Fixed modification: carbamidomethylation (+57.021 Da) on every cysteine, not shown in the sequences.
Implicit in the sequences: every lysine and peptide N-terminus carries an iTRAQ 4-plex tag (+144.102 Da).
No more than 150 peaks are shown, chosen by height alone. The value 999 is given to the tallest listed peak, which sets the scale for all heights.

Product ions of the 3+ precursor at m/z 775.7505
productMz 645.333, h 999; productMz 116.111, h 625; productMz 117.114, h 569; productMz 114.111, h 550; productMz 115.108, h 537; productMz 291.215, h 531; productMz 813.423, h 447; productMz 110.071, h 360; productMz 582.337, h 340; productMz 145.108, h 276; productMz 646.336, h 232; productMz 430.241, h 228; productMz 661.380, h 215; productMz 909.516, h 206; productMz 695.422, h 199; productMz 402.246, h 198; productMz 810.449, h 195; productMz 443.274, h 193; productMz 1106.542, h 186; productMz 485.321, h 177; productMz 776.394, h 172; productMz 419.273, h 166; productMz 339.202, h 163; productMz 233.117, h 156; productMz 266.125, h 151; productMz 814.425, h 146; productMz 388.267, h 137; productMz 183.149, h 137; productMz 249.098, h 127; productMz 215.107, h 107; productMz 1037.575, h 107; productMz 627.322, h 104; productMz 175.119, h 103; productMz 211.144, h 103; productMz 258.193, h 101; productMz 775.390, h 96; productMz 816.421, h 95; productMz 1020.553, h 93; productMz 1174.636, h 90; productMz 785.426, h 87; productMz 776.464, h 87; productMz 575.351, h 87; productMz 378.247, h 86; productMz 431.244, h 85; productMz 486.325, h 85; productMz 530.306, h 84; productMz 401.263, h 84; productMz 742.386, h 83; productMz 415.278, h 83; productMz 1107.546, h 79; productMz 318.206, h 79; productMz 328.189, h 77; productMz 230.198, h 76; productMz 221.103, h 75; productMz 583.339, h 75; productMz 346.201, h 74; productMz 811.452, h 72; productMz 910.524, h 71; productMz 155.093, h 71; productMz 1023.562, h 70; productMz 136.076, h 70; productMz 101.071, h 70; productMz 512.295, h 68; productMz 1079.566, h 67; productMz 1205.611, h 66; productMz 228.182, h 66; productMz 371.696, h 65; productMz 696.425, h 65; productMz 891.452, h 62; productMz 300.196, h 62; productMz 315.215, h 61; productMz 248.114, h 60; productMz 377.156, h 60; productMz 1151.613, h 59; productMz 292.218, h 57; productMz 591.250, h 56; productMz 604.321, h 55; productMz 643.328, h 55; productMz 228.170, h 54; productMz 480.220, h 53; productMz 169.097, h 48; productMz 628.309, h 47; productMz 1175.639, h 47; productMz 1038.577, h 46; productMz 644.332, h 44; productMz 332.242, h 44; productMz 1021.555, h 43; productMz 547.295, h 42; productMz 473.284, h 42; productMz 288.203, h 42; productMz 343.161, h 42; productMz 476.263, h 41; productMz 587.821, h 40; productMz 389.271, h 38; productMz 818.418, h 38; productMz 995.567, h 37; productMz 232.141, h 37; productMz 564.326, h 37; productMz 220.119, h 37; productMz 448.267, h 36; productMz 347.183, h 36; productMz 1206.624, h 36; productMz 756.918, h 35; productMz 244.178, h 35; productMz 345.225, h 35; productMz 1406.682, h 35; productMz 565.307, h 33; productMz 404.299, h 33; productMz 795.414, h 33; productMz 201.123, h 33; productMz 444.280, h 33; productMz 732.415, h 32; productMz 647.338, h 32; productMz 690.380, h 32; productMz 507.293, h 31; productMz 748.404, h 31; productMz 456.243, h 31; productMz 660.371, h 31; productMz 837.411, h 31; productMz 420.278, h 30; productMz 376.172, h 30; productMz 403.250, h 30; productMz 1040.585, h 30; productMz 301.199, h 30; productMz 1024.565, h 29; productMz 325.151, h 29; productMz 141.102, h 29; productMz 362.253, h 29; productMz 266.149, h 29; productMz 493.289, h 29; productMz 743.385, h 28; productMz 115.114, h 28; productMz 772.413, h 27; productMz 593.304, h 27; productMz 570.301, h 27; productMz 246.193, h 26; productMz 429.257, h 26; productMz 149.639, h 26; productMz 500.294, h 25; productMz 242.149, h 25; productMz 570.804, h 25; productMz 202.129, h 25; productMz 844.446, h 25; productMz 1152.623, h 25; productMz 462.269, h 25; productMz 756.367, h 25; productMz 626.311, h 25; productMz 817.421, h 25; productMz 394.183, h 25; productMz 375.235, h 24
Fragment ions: 291.215 is y1 +K; 419.273 is y2 +Q; 582.337 is y3 +Y; 695.422 is y4 +I; 810.449 is y5 +D; 909.516 is y6 +V; 1037.575 is y7 +Q; 1174.636 is y8 +H; 587.821 is y8++; 756.918 is y11++ +PLQ; 258.193 is b1 +L; 315.215 is b2 +G; 443.274 is b3 +Q; 530.306 is b4 +S; 645.333 is b5 +D; 742.386 is b6 +P; 813.423 is b7 +A; 1023.562 is b9 +PL; 1151.613 is b10 +Q; 401.263 is y2-H2O; 402.246 is y2-NH3; 564.326 is y3-H2O; 565.307 is y3-NH3; 1020.553 is y7-NH3; 748.404 is y11-NH3++; 512.295 is b4-H2O; 627.322 is b5-H2O; 628.309 is b5-NH3; 795.414 is b7-H2O; 230.198 is a1; 415.278 is a3; 785.426 is a7; 995.567 is a9; 141.102 is PA-CO internal; 169.097 is PA internal; 183.149 is PL-CO internal; 211.144 is PL internal; 242.149 is LQ internal; 266.125 is QH internal; 266.149 is PAP internal; 328.189 is VDI internal; 339.202 is PLQ internal; 343.161 is QVD internal; 394.183 is QHQ internal; 456.243 is QVDI internal; 476.263 is PLQH internal; 480.220 is HQVD internal; 507.293 is PAPLQ internal; 604.321 is PLQHQ internal; 101.071 is Q immonium; 110.071 is H immonium; 136.076 is Y immonium; 145.108 is tag ion; 114.111 is reporter ion; 115.108 is reporter ion; 115.114 is reporter ion; 116.111 is reporter ion; 117.114 is reporter ion; 292.218 is y1 iso1; 403.250 is y2-NH3 iso1; 420.278 is y2 iso1; 444.280 is b3 iso1; 583.339 is y3 iso1; 646.336 is b5 iso1; 647.338 is b5 iso2; 696.425 is y4 iso1; 743.385 is b6 iso1; 811.452 is y5 iso1; 814.425 is b7 iso1; 910.524 is y6 iso1; 1021.555 is y7-NH3 iso1; 1024.565 is b9 iso1; 1038.577 is y7 iso1; 1152.623 is b10 iso1; 1175.639 is y8 iso1
Top hit: LGQSDPAPLQHQVDIYQK
Confidence: confident, 99%
Modifications: only the fixed ones
Molecular formula: C98[13C]6H165N27[15N]2O31
Theoretical neutral mass: 2324.2368 Da
Error: -3.1 ppm
Explained intensity: 69%
Cleavages seen: 16 of 17
Residues the ladder does not order: P8-L9

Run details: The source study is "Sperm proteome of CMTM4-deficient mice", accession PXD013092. Sample species: Mus musculus. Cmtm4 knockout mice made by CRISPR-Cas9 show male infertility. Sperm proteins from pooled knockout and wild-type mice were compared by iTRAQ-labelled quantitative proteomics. Enzyme: trypsin. Instrument | Q Exactive.